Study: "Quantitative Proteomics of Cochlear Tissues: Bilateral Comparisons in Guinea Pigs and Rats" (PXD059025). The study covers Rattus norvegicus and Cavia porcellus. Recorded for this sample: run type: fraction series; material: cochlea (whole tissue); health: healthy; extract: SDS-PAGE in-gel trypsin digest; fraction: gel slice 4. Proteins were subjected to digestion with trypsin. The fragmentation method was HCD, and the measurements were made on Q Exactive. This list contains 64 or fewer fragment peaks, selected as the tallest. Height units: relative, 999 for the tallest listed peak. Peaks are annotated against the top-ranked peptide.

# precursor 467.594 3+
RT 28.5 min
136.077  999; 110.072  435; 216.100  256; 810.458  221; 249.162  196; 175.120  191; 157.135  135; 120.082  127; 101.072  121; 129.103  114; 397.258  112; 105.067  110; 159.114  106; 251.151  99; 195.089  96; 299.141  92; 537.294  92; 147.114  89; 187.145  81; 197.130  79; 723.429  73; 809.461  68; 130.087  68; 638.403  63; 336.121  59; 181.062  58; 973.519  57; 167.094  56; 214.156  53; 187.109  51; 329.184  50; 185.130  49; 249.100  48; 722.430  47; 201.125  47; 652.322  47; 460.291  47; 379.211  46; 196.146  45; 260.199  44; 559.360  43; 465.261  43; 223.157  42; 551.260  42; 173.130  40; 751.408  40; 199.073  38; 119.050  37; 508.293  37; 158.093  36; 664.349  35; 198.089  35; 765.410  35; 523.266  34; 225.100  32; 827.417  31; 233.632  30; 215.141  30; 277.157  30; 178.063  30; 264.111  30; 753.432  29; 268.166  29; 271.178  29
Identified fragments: 147.114 (y1), 260.199 (y2), 397.258 (y3), 638.403 (y5), 753.432 (y6), 810.458 (y7), 973.519 (y8), 187.109 (b2), 129.103 (y1-H2O), 130.087 (y1-NH3), 508.293 (y4-NH3), 159.114 (a2), 198.089 (SQ-H2O internal), 216.100 (SQ internal), 223.157 (HL-CO internal), 249.162 (LY-CO internal), 251.151 (HL internal), 277.157 (LY internal), 329.184 (SQL internal), 336.121 (YGD internal), 379.211 (LQH internal), 101.072 (Imm-Q), 110.072 (Imm-H), 136.077 (Imm-Y)
Proposed sequence: VSQLYGDLQHLK (near certain)
Calculated mass: 1399.7460 Da
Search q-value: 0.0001
Protein's organism: Rattus norvegicus
Observed mass: 1399.760 Da
Stretches of unproven order: V1-S2, Q3-L4, L8-Q9